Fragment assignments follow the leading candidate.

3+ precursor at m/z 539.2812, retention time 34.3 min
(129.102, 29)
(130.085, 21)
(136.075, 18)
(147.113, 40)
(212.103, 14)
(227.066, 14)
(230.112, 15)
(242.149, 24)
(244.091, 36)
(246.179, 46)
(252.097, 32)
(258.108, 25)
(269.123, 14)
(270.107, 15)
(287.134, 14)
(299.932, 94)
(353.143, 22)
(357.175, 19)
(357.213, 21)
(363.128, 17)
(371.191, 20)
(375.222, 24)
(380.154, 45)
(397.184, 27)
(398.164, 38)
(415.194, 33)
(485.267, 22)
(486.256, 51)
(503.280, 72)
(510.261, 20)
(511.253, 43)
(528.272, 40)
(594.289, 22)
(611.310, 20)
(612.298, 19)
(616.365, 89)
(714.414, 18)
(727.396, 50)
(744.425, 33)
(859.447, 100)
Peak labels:
m/z 147.113: y1
m/z 246.179: y2
m/z 375.222: y3
m/z 503.280: y4
m/z 616.365: y5
m/z 744.425: y6
m/z 859.447: y7
m/z 287.134: b2
m/z 415.194: b3
m/z 528.272: b4
m/z 129.102: y1-H2O
m/z 130.085: y1-NH3
m/z 357.213: y3-H2O
m/z 485.267: y4-H2O
m/z 486.256: y4-NH3
m/z 727.396: y6-NH3
m/z 269.123: b2-H2O
m/z 270.107: b2-NH3
m/z 397.184: b3-H2O
m/z 398.164: b3-NH3
m/z 510.261: b4-H2O
m/z 511.253: b4-NH3
m/z 611.310: b5-H2O
m/z 612.298: b5-NH3
m/z 212.103: internal-TQ-H2O
m/z 230.112: internal-TQ
m/z 242.149: internal-QL
m/z 244.091: internal-QD
m/z 258.108: internal-QE
m/z 357.175: internal-DQI
m/z 371.191: internal-IQE
Proposed peptide: [Carbamidomethyl]-QTQLTQDQIQEVK, 60%
Neutral mass: 1614.822 Da

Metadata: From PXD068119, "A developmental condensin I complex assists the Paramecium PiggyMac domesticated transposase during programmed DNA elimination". Species sampled: Paramecium tetraurelia. The proteins were cleaved with trypsin. The peptides were measured on timsTOF Pro 2.